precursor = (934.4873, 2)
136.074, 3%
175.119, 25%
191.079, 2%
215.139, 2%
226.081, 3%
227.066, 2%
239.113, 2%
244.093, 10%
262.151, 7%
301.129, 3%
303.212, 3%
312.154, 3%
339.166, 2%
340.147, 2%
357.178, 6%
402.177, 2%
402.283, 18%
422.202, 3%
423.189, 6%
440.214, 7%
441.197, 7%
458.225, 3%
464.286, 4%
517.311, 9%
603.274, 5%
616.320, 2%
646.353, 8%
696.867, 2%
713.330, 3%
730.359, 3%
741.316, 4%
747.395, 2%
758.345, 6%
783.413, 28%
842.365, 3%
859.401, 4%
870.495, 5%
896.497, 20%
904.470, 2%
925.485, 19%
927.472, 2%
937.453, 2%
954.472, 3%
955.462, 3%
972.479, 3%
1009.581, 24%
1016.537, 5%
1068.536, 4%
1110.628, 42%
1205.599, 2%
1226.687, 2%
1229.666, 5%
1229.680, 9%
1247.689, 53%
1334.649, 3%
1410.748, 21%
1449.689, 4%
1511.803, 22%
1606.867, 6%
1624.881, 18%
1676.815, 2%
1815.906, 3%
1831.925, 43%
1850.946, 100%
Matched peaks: 175.119 y1; 303.212 y2; 402.283 y3; 517.311 y4; 646.353 y5; 783.413 y6; 896.497 y7; 1009.581 y8; 1110.628 y9; 1247.689 y10; 1410.748 y11; 1511.803 y12; 1624.881 y13; 244.093 b2; 357.178 b3; 458.225 b4; 758.345 b6; 859.401 b7; 972.479 b8; 1229.680 y10-H2O; 747.395 y12-H2O(2+); 1606.867 y13-H2O; 226.081 b2-H2O; 227.066 b2-NH3; 339.166 b3-H2O; 340.147 b3-NH3; 440.214 b4-H2O; 441.197 b4-NH3; 603.274 b5-H2O; 741.316 b6-NH3; 842.365 b7-NH3; 954.472 b8-H2O; 955.462 b8-NH3; 1068.536 b9-NH3; 1205.599 b10-NH3; 1334.649 b11-NH3; 925.485 p-H2O(2+); 215.139 IT internal; 239.113 HT internal; 301.129 YH internal; 402.177 TYH internal; 136.074 Imm-Y
What it could be:
* QDITYHTLLHEDVKR - 0.99
PTMs: none
Calculated monoisotopic mass: 1866.9588 Da
Precursor error: +0.7 ppm
Share of listed intensity explained: 67%
Bonds covered: 13 of 14
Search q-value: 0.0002
Taxon: Streptomyces rimosus
Precursor neutral mass: 1866.960 Da
Order not shown by the fragments: Q1-D2

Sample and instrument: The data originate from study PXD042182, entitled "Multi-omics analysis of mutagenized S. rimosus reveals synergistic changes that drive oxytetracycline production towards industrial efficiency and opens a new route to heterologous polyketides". The origin of the sample is Streptomyces rimosus subsp. rimosus. Protease used: trypsin. The instrument was Q Exactive HF. Multiply charged fragments may be listed at their singly charged m/z, since the data were charge-deconvoluted.